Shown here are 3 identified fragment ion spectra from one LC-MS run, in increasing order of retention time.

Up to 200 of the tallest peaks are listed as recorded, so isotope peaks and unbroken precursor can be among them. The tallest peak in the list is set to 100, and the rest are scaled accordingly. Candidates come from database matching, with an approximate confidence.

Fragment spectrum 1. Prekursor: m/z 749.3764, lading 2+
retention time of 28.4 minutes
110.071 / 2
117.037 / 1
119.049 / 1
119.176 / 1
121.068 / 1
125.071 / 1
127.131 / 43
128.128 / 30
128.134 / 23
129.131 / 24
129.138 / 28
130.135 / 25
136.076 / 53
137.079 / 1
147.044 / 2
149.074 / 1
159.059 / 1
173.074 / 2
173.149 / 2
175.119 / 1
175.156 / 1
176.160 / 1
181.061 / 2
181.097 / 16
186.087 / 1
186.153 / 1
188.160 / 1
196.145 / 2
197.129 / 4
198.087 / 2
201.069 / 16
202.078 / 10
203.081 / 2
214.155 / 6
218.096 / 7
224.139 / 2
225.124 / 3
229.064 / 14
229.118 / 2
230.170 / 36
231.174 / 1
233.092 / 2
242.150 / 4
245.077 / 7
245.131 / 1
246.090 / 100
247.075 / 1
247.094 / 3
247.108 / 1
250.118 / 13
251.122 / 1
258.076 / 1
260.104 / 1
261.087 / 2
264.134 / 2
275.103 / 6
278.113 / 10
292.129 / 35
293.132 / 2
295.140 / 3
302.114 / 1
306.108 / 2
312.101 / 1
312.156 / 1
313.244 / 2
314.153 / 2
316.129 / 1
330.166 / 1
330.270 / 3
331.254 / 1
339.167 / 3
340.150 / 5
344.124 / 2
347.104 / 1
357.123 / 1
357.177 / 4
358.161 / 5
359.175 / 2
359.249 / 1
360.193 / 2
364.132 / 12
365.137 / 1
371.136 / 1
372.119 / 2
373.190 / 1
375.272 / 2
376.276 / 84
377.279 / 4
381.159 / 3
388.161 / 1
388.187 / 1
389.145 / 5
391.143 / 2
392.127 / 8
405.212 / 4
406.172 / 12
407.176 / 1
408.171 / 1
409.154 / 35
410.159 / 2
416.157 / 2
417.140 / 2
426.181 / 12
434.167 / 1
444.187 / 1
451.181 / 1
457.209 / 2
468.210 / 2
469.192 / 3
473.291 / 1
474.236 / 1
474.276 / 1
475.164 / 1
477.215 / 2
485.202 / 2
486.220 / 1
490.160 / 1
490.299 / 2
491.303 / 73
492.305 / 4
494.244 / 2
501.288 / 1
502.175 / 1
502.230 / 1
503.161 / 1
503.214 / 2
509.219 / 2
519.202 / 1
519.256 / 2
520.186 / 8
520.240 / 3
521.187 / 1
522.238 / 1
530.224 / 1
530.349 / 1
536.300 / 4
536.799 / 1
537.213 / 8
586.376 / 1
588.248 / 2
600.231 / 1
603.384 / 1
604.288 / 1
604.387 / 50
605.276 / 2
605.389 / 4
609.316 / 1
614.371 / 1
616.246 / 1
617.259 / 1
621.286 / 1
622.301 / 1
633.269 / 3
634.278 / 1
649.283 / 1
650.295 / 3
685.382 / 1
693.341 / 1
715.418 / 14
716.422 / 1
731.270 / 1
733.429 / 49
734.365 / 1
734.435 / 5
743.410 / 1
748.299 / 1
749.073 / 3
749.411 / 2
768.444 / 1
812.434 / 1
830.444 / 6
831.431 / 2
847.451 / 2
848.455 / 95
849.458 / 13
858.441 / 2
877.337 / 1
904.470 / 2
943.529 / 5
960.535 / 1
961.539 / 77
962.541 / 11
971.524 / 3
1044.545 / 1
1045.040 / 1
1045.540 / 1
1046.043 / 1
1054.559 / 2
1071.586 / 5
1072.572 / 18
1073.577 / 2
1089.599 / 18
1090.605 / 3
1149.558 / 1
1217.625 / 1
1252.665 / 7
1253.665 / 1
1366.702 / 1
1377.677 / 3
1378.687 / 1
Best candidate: MNYQLDEIDK[TMT6plex]
Reliability: 99%
Could also be: nothing close
Identified fragments:
| m/z | ion |
|---|---|
| 127.131 | tag reporter |
| 128.128 | tag reporter |
| 128.134 | tag reporter |
| 129.131 | tag reporter |
| 129.138 | tag reporter |
| 130.135 | tag reporter |
| 136.076 | imm Y |
| 137.079 | imm Y iso1 |
| 214.155 | int. QL-28 |
| 218.096 | a2 |
| 229.064 | b2-17 |
| 229.118 | int. LD |
| 230.170 | intact tag |
| 231.174 | intact tag iso1 |
| 242.150 | int. QL |
| 245.077 | int. DE |
| 246.090 | b2 |
| 247.094 | b2 iso1 |
| 250.118 | int. NY-28 |
| 251.122 | int. NY-28 iso1 |
| 264.134 | int. YQ-28 |
| 278.113 | int. NY |
| 292.129 | int. YQ |
| 293.132 | int. YQ iso1 |
| 340.150 | int. LDE-18 |
| 357.177 | int. QLD |
| 358.161 | int. LDE |
| 359.249 | y1-17 |
| 376.276 | y1 |
| 377.279 | y1 iso1 |
| 381.159 | a3 |
| 391.143 | b3-18 |
| 392.127 | b3-17 |
| 405.212 | int. YQL |
| 406.172 | int. NYQ |
| 407.176 | int. NYQ iso1 |
| 409.154 | b3 |
| 410.159 | b3 iso1 |
| 473.291 | y2-18 |
| 474.276 | y2-17 |
| 486.220 | int. QLDE |
| 491.303 | y2 |
| 492.305 | y2 iso1 |
| 509.219 | a4 |
| 519.202 | b4-18 |
| 519.256 | int. NYQL |
| 520.186 | b4-17 |
| 520.240 | int. YQLD |
| 521.187 | b4-17 iso1 |
| 536.300 | y7-18^2 |
| 536.799 | y7-18^2 iso1 |
| 537.213 | b4 |
| 586.376 | y3-18 |
| 604.387 | y3 |
| 605.389 | y3 iso1 |
| 622.301 | a5 |
| 633.269 | b5-17 |
| 634.278 | b5-17 iso1 |
| 650.295 | b5 |
| 715.418 | y4-18 |
| 716.422 | y4-18 iso1 |
| 733.429 | y4 |
| 734.435 | y4 iso1 |
| 830.444 | y5-18 |
| 831.431 | y5-17 |
| 848.455 | y5 |
| 849.458 | y5 iso1 |
| 877.337 | b7-17 |
| 943.529 | y6-18 |
| 961.539 | y6 |
| 962.541 | y6 iso1 |
| 1071.586 | y7-18 |
| 1072.572 | y7-17 |
| 1073.577 | y7-17 iso1 |
| 1089.599 | y7 |
| 1090.605 | y7 iso1 |
| 1252.665 | y8 |
| 1253.665 | y8 iso1 |
| 1366.702 | y9 |

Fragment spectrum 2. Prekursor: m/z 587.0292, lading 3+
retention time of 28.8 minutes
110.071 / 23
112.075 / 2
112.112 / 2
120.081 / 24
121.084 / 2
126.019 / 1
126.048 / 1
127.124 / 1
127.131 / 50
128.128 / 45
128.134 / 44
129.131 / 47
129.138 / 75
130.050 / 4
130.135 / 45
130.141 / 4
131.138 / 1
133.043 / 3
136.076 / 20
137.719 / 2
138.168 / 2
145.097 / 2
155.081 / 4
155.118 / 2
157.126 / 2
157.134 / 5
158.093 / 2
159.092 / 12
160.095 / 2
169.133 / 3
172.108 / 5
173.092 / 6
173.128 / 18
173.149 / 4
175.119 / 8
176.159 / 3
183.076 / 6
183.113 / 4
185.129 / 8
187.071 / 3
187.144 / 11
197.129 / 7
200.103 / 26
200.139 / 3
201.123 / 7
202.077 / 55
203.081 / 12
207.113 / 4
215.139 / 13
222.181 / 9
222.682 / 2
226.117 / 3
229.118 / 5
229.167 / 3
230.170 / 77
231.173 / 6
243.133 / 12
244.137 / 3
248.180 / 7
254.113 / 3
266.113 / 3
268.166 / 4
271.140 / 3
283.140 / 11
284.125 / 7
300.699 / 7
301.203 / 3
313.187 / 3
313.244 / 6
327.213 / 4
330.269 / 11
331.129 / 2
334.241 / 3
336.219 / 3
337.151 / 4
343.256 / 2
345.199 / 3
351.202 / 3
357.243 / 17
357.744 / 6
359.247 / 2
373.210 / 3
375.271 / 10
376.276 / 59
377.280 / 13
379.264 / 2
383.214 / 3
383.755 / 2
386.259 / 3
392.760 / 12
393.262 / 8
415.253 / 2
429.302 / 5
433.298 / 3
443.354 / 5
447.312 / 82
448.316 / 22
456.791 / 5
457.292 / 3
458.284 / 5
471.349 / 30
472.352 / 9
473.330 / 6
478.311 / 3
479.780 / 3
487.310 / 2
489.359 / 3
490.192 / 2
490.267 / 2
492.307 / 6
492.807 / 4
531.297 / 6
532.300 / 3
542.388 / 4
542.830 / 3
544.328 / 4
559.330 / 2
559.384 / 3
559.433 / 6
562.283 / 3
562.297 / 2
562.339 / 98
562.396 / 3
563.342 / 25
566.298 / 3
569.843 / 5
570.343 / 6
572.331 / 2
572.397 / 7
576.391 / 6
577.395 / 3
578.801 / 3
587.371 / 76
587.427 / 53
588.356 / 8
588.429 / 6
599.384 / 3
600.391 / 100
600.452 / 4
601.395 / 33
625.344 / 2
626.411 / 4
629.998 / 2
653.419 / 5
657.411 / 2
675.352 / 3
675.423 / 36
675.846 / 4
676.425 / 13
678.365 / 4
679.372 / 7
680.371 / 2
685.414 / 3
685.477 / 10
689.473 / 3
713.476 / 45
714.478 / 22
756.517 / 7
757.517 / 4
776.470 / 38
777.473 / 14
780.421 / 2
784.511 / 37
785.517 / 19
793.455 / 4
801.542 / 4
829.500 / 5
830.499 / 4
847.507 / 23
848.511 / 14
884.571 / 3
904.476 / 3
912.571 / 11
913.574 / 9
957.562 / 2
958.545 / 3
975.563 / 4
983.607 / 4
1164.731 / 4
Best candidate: K[TMT6plex]IELAQATLDAK[TMT6plex]
Reliability: 90%
Could also be: [TMT6plex]-KIELAQATLDAK[TMT6plex] - 5%
Identified fragments (top candidate):
| m/z | ion |
|---|---|
| 127.124 | tag reporter |
| 127.131 | tag reporter |
| 128.128 | tag reporter |
| 128.134 | tag reporter |
| 129.131 | tag reporter |
| 129.138 | tag reporter |
| 130.135 | tag reporter |
| 130.141 | tag reporter |
| 131.138 | tag reporter |
| 145.097 | int. AT-28 |
| 155.081 | int. AT-18 |
| 157.134 | int. LA-28 |
| 172.108 | int. AQ-28 |
| 173.092 | int. AT |
| 185.129 | int. LA |
| 187.071 | int. DA |
| 187.144 | int. TL-28 |
| 197.129 | int. TL-18 |
| 200.103 | int. AQ |
| 201.123 | int. LD-28 |
| 215.139 | int. TL |
| 229.118 | int. LD |
| 230.170 | intact tag |
| 231.173 | intact tag iso1 |
| 243.133 | int. IE |
| 244.137 | int. IE iso1 |
| 271.140 | int. AQA |
| 300.699 | b3^2 |
| 301.203 | b3^2 iso1 |
| 313.187 | int. LAQ |
| 330.269 | a1 |
| 357.243 | b4^2 |
| 357.744 | b4^2 iso1 |
| 359.247 | y1-17 |
| 376.276 | y1 |
| 377.280 | y1 iso1 |
| 383.755 | b5-18^2 |
| 392.760 | b5^2 |
| 393.262 | b5^2 iso1 |
| 415.253 | y6-18^2 |
| 429.302 | y2-18 |
| 443.354 | a2 |
| 447.312 | y2 |
| 448.316 | y2 iso1 |
| 456.791 | b6^2 |
| 457.292 | b6^2 iso1 |
| 471.349 | b2 |
| 472.352 | b2 iso1 |
| 492.307 | b7^2 |
| 492.807 | b7^2 iso1 |
| 542.830 | b8^2 |
| 544.328 | y3-18 |
| 562.339 | y3 |
| 563.342 | y3 iso1 |
| 572.397 | a3 |
| 600.391 | b3 |
| 601.395 | b3 iso1 |
| 657.411 | y4-18 |
| 675.423 | y4 |
| 676.425 | y4 iso1 |
| 685.477 | a4 |
| 713.476 | b4 |
| 714.478 | b4 iso1 |
| 756.517 | a5 |
| 757.517 | a5 iso1 |
| 776.470 | y5 |
| 777.473 | y5 iso1 |
| 784.511 | b5 |
| 785.517 | b5 iso1 |
| 829.500 | y6-18 |
| 830.499 | y6-18 iso1 |
| 847.507 | y6 |
| 848.511 | y6 iso1 |
| 884.571 | a6 |
| 912.571 | b6 |
| 913.574 | b6 iso1 |
| 957.562 | y7-18 |
| 958.545 | y7-17 |
| 975.563 | y7 |
| 983.607 | b7 |

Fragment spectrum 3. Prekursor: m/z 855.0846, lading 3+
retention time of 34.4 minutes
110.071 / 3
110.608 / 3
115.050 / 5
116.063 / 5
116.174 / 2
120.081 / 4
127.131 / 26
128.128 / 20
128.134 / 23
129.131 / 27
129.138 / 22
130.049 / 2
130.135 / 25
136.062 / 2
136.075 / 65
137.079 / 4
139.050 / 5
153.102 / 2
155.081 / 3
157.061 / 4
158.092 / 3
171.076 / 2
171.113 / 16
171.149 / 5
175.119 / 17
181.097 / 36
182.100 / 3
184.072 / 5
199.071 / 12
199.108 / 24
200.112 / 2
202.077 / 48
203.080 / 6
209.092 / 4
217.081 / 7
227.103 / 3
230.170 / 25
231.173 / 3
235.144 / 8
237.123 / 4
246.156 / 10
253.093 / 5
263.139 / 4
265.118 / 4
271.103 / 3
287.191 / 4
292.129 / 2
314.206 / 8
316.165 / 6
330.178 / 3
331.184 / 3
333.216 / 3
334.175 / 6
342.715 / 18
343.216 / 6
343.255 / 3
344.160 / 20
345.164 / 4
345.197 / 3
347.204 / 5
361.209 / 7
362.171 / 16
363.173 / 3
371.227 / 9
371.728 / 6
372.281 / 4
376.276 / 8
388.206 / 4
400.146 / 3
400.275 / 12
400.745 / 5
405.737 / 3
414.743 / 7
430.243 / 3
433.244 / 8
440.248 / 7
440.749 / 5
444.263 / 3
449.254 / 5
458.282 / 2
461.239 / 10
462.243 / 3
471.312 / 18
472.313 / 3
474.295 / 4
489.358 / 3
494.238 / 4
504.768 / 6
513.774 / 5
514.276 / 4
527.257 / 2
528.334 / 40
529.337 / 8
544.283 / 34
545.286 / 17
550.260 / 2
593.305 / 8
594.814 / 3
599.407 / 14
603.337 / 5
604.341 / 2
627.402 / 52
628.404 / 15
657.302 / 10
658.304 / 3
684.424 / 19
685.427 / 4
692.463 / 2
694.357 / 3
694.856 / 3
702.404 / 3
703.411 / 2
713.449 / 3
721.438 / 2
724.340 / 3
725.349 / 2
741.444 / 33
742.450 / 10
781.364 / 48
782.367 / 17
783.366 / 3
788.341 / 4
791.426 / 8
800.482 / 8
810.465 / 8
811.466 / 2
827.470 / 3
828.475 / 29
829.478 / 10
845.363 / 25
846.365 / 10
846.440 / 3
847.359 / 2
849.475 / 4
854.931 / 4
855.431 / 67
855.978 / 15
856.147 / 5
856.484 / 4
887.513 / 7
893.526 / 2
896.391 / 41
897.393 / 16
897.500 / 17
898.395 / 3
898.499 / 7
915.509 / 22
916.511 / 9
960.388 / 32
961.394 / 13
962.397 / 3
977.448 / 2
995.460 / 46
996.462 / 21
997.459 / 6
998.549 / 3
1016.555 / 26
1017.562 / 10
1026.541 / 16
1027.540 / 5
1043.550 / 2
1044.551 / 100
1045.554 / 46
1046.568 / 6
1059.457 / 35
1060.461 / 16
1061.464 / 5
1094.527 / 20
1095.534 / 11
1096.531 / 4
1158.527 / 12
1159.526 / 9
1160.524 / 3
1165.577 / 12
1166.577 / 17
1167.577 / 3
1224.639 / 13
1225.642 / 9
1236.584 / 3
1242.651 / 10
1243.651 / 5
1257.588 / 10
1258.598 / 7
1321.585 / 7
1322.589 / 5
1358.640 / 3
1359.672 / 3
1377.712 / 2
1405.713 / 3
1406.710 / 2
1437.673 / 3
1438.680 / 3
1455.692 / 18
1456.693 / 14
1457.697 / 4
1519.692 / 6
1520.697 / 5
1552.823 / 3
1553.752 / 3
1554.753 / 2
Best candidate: [TMT6plex]-GIAGVGGSSEPTYVVN[Deamidated]GMYM[Oxidation]TAR
Reliability: 99%
Could also be: nothing close
Identified fragments:
| m/z | ion |
|---|---|
| 115.050 | int. GG |
| 127.131 | tag reporter |
| 128.128 | tag reporter |
| 128.134 | tag reporter |
| 129.131 | tag reporter |
| 129.138 | tag reporter |
| 130.135 | tag reporter |
| 136.075 | imm Y |
| 137.079 | imm Y iso1 |
| 158.092 | y1-17 |
| 171.113 | int. PT-28 |
| 175.119 | y1 |
| 181.097 | int. PT-18 |
| 182.100 | int. PT-18 iso1 |
| 199.071 | int. SE-18 |
| 199.108 | int. PT |
| 200.112 | int. PT iso1 |
| 209.092 | int. EP-18 |
| 217.081 | int. SE |
| 227.103 | int. EP |
| 230.170 | intact tag |
| 231.173 | intact tag iso1 |
| 235.144 | int. YV-28 |
| 237.123 | int. TY-28 |
| 246.156 | y2 |
| 263.139 | int. YV |
| 265.118 | int. TY |
| 287.191 | b1 |
| 330.178 | y3-17 |
| 344.160 | int. PTY-18 |
| 345.164 | int. PTY-18 iso1 |
| 347.204 | y3 |
| 362.171 | int. PTY |
| 363.173 | int. PTY iso1 |
| 372.281 | a2 |
| 400.275 | b2 |
| 430.243 | y4-64 |
| 461.239 | int. PTYV |
| 462.243 | int. PTYV iso1 |
| 471.312 | b3 |
| 472.313 | b3 iso1 |
| 494.238 | y4 |
| 528.334 | b4 |
| 529.337 | b4 iso1 |
| 593.305 | y5-64 |
| 599.407 | a5 |
| 627.402 | b5 |
| 628.404 | b5 iso1 |
| 657.302 | y5 |
| 658.304 | y5 iso1 |
| 684.424 | b6 |
| 685.427 | b6 iso1 |
| 713.449 | a7 |
| 724.340 | y6-64 |
| 725.349 | y6-64 iso1 |
| 741.444 | b7 |
| 742.450 | b7 iso1 |
| 781.364 | y7-64 |
| 782.367 | y7-64 iso1 |
| 783.366 | y7-64 iso2 |
| 788.341 | y6 |
| 800.482 | a8 |
| 810.465 | b8-18 |
| 811.466 | b8-18 iso1 |
| 828.475 | b8 |
| 829.478 | b8 iso1 |
| 845.363 | y7 |
| 846.365 | y7 iso1 |
| 887.513 | a9 |
| 896.391 | y8-64 |
| 897.393 | y8-64 iso1 |
| 897.500 | b9-18 |
| 898.395 | y8-64 iso2 |
| 898.499 | b9-18 iso1 |
| 915.509 | b9 |
| 916.511 | b9 iso1 |
| 960.388 | y8 |
| 961.394 | y8 iso1 |
| 962.397 | y8 iso2 |
| 995.460 | y9-64 |
| 996.462 | y9-64 iso1 |
| 997.459 | y9-64 iso2 |
| 1016.555 | a10 |
| 1017.562 | a10 iso1 |
| 1026.541 | b10-18 |
| 1027.540 | b10-18 iso1 |
| 1044.551 | b10 |
| 1045.554 | b10 iso1 |
| 1059.457 | y9 |
| 1060.461 | y9 iso1 |
| 1061.464 | y9 iso2 |
| 1094.527 | y10-64 |
| 1095.534 | y10-64 iso1 |
| 1096.531 | y10-64 iso2 |
| 1158.527 | y10 |
| 1159.526 | y10 iso1 |
| 1160.524 | y10 iso2 |
| 1224.639 | b12-18 |
| 1225.642 | b12-18 iso1 |
| 1242.651 | b12 |
| 1243.651 | b12 iso1 |
| 1257.588 | y11-64 |
| 1258.598 | y11-64 iso1 |
| 1321.585 | y11 |
| 1322.589 | y11 iso1 |
| 1358.640 | y12-64 |
| 1377.712 | a13 |
| 1405.713 | b13 |
| 1406.710 | b13 iso1 |
| 1455.692 | y13-64 |
| 1456.693 | y13-64 iso1 |
| 1457.697 | y13-64 iso2 |
| 1519.692 | y13 |
| 1520.697 | y13 iso1 |

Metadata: The biological source of the sample is Chryseobacterium sp. P567. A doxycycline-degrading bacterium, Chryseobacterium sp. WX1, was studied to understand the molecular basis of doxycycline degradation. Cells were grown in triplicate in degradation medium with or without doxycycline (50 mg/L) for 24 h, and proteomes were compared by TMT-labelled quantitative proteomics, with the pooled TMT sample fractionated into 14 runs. Sample conditions: strain: WX1; material: cells; time: 24 h; medium: doxycycline degradation medium. Proteins were subjected to digestion with trypsin. Setup: Orbitrap Exploris 480, HCD.